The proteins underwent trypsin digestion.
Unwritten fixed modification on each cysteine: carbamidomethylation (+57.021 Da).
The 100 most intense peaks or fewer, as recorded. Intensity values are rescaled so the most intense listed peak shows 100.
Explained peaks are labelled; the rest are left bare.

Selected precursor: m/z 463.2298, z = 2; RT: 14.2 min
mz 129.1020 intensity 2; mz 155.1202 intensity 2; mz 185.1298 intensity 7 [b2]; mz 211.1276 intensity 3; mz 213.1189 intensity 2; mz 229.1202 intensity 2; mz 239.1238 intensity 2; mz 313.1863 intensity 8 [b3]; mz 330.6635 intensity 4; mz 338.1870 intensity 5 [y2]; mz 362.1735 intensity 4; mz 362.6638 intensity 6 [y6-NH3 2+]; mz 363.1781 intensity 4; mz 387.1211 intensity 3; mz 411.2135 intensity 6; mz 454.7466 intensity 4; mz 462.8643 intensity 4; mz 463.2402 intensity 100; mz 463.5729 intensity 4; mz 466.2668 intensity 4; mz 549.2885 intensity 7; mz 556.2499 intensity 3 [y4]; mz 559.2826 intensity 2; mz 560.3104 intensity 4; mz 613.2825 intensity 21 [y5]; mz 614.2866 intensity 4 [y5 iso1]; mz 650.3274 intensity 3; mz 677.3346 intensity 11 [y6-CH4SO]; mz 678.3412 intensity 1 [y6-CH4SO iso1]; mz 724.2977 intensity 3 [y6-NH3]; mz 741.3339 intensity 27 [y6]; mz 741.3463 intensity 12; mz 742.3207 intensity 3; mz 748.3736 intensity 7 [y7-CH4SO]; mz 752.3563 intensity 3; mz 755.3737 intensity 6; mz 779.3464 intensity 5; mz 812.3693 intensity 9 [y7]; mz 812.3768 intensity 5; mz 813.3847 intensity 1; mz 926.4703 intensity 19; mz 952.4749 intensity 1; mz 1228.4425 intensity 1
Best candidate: IAQGAM[Oxidation]YR (prob. 0.99)
Molecular formula: C39H64N12O12S | Precursor error: -4.0 ppm | Matched intensity: 33% | Precursor neutral mass: 924.445 Da